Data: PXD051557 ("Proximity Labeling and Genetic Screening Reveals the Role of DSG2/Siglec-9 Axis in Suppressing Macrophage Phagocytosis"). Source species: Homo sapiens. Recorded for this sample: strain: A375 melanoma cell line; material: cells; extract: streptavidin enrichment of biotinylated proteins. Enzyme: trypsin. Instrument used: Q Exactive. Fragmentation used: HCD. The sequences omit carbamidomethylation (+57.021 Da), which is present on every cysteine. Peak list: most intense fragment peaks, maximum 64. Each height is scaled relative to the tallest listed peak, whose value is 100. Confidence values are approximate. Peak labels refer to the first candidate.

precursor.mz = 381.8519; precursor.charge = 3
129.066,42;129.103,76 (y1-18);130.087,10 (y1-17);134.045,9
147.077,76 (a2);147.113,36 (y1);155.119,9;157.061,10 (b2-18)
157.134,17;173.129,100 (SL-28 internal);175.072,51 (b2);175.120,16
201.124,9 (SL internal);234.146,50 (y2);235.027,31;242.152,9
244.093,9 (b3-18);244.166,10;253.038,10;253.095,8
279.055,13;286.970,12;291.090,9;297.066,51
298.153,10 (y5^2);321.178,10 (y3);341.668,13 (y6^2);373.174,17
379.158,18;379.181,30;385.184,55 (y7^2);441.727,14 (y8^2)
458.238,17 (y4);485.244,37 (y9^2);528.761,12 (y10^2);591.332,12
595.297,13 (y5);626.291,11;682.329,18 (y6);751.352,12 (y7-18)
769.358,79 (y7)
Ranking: {"SSSLSSHHSSK": "99%"}
Modifications: none
Monoisotopic mass: 1142.5316 Da
Explained intensity: 68%
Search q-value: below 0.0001
Organism: Homo sapiens
Residues the ladder does not order: none